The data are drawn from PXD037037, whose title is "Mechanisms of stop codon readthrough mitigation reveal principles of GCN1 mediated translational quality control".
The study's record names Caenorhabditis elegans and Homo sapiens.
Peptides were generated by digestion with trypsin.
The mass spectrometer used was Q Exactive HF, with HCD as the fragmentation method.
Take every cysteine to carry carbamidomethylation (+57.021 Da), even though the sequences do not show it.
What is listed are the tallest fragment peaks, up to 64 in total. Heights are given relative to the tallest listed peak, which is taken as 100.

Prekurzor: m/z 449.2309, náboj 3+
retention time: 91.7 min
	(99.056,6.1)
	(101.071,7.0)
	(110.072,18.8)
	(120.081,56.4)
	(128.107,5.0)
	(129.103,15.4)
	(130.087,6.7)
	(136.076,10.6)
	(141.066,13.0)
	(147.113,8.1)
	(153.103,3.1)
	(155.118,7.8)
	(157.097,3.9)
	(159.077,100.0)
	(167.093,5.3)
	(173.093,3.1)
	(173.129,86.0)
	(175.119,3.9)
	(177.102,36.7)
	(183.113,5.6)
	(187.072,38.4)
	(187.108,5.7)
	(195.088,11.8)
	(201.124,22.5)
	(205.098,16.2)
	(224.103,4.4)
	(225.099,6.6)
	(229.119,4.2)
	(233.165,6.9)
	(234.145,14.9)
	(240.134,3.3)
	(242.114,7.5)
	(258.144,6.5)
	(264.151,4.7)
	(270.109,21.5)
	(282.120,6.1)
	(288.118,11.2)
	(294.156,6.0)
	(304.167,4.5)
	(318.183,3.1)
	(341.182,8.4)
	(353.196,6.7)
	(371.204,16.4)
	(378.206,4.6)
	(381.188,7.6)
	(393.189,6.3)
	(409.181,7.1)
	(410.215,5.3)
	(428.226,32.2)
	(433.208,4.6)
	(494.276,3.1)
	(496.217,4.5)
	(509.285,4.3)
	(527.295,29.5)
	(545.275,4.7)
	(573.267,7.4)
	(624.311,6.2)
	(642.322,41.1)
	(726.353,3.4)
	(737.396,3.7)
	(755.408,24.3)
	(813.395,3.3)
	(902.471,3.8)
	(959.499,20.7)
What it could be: {"DATVGFLDVGHSK": "99%"}
Mods: none | Chemical formula: C59H92N16O20 | Mass error: +2.6 ppm | Matched intensity: 87% | Cleavages seen: 11 of 12 | Source protein: Cytochrome b5 heme-binding domain-containing protein (cytb-5.2, O01816) | Position in protein: 56-68 | Protein's organism: Caenorhabditis elegans | Stretches of unproven order: D1-A2
Fragment annotation:
- a2, 159.077
- int TV-CO, 173.129
- imm. F, 120.081
- y6, 642.322
- b2, 187.072
- y3-H2O 2+, 177.102
- y4, 428.226
- y5, 527.295
- y7, 755.408
- int TV, 201.124
- b3-H2O, 270.109
- y9, 959.499
- imm. H, 110.072
- y3, 371.204
- int GF, 205.098
- y1-H2O, 129.103
- y2, 234.145
- int GH, 195.088
- b3, 288.118
- y1, 147.113
- int VGHS, 381.188
- b6-H2O, 573.267
- int DVGH, 409.181
- y3-H2O, 353.196
- y1-NH3, 130.087
- int HS, 225.099
- int TVG, 258.144
- y6-H2O, 624.311
- int GHS, 282.120
- int VGH, 294.156
- int TV-H2O, 183.113
- int GH-CO, 167.093
- y4-H2O, 410.215
- y5 2+, 264.151
- y7 2+, 378.206
- int GFLD, 433.208
- int VGF, 304.167
- y5-H2O, 509.285
- int LD, 229.119
- int VG, 157.097
- y8, 902.471
- y7-H2O, 737.396
- int TVG-H2O, 240.134
- int AT, 173.093
- int GFL, 318.183